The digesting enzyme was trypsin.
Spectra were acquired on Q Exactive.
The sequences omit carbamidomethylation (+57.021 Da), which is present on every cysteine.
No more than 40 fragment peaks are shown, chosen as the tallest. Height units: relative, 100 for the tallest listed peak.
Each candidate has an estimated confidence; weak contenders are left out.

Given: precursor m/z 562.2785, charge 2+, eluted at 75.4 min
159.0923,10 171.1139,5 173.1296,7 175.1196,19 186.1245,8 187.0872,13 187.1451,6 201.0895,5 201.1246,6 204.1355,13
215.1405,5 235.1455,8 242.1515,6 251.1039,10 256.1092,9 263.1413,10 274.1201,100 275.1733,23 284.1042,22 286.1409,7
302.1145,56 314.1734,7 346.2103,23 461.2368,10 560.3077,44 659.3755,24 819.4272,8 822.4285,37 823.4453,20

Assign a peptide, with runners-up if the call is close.
DWYVVDAAGK
How sure: 90%

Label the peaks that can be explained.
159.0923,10[immonium W] 171.1139,5[unassigned] 173.1296,7[unassigned] 175.1196,19[unassigned] 186.1245,8[y2-18] 187.0872,13[unassigned] 187.1451,6[unassigned] 201.0895,5[unassigned] 201.1246,6[unassigned] 204.1355,13[y2]
215.1405,5[unassigned] 235.1455,8[int(YV-28)] 242.1515,6[unassigned] 251.1039,10[unassigned] 256.1092,9[unassigned] 263.1413,10[int(YV)] 274.1201,100[a2] 275.1733,23[y3] 284.1042,22[b2-18] 286.1409,7[int(VDA)]
302.1145,56[b2] 314.1734,7[int(VVD)] 346.2103,23[y4] 461.2368,10[y5] 560.3077,44[y6] 659.3755,24[y7] 819.4272,8[unassigned] 822.4285,37[unassigned] 823.4453,20[unassigned]

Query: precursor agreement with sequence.
The mass error is +7.0 ppm, as the calculated m/z is 562.2746.

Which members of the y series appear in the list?
y2, y3, y4, y5, y6 and y7.

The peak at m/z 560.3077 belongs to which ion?
What appears at m/z 560.3077 is y6, namely the last 6 residues (VDAAGK), charge 1+.